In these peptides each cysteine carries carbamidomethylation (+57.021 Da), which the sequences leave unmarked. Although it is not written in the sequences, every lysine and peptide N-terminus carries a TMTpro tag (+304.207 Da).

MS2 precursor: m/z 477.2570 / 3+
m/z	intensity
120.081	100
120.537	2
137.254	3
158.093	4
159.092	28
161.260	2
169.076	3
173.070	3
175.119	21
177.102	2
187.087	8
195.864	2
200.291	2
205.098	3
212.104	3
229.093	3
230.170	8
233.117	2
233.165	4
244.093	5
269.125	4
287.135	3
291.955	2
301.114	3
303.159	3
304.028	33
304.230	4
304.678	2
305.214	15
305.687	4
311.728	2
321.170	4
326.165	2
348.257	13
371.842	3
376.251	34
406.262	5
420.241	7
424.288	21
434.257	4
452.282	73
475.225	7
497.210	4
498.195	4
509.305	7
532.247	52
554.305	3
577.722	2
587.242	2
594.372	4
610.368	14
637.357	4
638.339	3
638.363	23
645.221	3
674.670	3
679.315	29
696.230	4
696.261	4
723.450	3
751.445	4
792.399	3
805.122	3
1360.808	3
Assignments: 175.119 [y1 +R]; 475.225 [y4 +GNE]; 532.247 [y5 +G]; 679.315 [y6 +F]; 792.399 [y7 +L]; 452.282 [b1 +F]; 638.363 [b2 +W]; 751.445 [b3 +L]; 158.093 [y1-NH3]; 287.135 [y2-NH3]; 424.288 [a1]; 610.368 [a2]; 723.450 [a3]; 177.102 [int. FG-CO]; 205.098 [int. FG]; 229.093 [int. GGN]; 244.093 [int. NE]; 301.114 [int. GNE]; 120.081 [imm(F)]; 159.092 [imm(W)]; 305.214 [cleaved tag]
Call: FWLFGGNER [99%]
PTMs: only the fixed ones
Chemical formula: C62[13C]7H97N15[15N]2O16
Monoisotopic mass: 1428.7475 Da
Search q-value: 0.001
Taxon: Rattus norvegicus
Order taken from the database: G6-E8

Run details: The sample was taken from Rattus norvegicus. The sample: strain: Wistar (RjHan:WI), male; material: liver; fraction: 2. The proteins underwent trypsin digestion. The mass spectrometer used was Q Exactive HF, with HCD as the fragmentation method.